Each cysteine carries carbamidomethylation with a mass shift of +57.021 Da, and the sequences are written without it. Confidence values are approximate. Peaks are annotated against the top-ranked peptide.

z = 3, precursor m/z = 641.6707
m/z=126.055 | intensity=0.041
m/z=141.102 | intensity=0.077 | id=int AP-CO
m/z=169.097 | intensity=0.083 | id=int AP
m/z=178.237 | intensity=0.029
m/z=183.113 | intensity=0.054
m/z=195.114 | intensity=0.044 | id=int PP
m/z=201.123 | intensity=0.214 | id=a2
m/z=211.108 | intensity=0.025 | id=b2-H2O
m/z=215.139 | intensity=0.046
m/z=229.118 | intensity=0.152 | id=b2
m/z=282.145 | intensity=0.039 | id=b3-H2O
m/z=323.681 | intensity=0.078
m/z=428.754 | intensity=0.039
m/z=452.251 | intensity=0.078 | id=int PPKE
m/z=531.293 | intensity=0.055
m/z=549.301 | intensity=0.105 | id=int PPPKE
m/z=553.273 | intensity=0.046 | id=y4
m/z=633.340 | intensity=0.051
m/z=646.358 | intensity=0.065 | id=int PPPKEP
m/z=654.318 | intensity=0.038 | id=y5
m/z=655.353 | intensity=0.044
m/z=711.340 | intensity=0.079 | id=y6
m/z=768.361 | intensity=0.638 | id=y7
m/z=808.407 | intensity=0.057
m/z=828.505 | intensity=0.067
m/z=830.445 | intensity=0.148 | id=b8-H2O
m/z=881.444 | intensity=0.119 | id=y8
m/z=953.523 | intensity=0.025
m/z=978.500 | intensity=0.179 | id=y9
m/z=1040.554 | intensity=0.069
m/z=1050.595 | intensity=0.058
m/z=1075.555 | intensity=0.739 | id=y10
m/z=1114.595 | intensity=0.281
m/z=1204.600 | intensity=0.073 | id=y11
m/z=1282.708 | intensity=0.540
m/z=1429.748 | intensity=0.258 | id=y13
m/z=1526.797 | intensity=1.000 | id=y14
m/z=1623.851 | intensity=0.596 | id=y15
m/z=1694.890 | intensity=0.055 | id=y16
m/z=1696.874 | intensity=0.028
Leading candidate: EVAPPPKEPPIGGTTNYR (prob. 99%)
Modified residues: none
Formula: C86H135N23O27
Monoisotopic mass: 1921.9898 Da
Matched intensity: 76%
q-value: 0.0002
From protein: Uncharacterized protein LOC113508942 isoform X1 (LOC113508942, A0A7E5X5Q3)
Residues: 235-252
Neutral mass: 1921.990 Da
Order not fixed by the main ion series: E1-V2, P6-K7, T15-R18

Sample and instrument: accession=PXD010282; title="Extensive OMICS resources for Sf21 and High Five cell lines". The study's record names Spodoptera frugiperda and Trichoplusia ni. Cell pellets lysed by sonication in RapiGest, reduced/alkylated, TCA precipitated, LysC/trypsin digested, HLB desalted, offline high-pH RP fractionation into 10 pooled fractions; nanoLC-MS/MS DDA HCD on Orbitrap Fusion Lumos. Proteolytic enzyme: trypsin. Charge deconvolution was applied to those fragments whose charge was readable.